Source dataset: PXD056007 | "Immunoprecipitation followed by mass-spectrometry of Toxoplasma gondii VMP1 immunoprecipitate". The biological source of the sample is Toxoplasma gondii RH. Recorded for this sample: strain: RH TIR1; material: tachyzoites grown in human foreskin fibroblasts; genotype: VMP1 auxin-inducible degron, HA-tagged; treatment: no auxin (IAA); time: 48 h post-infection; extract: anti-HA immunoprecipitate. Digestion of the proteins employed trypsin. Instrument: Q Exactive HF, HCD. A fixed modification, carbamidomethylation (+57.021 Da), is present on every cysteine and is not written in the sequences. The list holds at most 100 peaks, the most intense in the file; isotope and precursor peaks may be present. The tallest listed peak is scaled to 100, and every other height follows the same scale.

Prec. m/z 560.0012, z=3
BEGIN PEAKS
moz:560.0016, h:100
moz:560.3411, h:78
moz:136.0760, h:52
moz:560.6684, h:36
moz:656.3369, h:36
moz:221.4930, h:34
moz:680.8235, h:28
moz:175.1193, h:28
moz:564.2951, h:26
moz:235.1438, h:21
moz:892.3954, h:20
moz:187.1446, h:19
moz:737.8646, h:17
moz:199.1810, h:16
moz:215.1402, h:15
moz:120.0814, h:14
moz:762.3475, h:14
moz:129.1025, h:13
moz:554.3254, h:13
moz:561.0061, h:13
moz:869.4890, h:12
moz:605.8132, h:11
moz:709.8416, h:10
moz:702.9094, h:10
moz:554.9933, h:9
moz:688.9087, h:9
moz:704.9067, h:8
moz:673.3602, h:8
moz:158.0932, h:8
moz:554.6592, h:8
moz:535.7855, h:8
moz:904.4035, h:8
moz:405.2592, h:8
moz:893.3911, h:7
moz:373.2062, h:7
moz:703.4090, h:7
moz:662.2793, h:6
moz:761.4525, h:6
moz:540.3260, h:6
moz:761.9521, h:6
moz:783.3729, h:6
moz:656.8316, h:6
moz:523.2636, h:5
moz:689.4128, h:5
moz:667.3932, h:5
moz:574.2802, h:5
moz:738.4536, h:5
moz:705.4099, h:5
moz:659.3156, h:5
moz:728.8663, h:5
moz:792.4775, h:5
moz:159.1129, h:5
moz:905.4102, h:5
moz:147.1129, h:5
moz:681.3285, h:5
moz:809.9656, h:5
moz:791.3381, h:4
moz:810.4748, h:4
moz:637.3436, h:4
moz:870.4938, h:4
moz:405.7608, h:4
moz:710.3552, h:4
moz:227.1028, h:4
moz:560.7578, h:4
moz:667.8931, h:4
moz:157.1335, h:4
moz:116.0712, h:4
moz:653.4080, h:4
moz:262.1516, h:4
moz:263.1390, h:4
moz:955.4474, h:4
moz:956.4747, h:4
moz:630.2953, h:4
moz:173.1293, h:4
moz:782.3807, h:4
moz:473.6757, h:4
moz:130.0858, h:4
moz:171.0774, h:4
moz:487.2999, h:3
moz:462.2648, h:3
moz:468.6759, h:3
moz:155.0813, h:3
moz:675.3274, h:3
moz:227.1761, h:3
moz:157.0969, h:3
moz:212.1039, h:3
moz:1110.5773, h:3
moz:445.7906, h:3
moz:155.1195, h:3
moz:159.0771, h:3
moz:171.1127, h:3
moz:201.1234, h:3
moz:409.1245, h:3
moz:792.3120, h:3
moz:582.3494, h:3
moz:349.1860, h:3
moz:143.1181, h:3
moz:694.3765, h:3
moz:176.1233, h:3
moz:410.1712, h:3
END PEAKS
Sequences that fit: {"RIAQALRPVGEAAAVR": "99%"}
Mods: none | Precursor mass error: +1.2 ppm | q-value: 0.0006 | Cleavage: one end was not made by the enzyme | Stretches of unproven order: A3-Q4, P8-V9, G10-E11
Matched peaks: y1-17 at 158.0932; y1 at 175.1193; y1 13C at 176.1233; b4(2+) at 235.1438; b5-17(2+) at 262.1516; b7(2+) at 405.2592; b7(2+) 13C at 405.7608; y5 at 487.2999; b5 at 540.3260; precursor-17(3+) at 554.3254; precursor-17(3+) 13C at 554.6592; precursor-17(3+) 13C2 at 554.9933; precursor(3+) at 560.0016; precursor(3+) 13C at 560.3411; b6 at 653.4080; y7-17 at 656.3369; b13(2+) at 667.3932; b13(2+) 13C at 667.8931; y7 at 673.3602; b14(2+) at 702.9094; b14(2+) 13C at 703.4090; y14(2+) at 704.9067; y14(2+) 13C at 705.4099; y15(2+) at 761.4525; y15(2+) 13C at 761.9521; b7-17 at 792.4775; y9 at 869.4890; y9 13C at 870.4938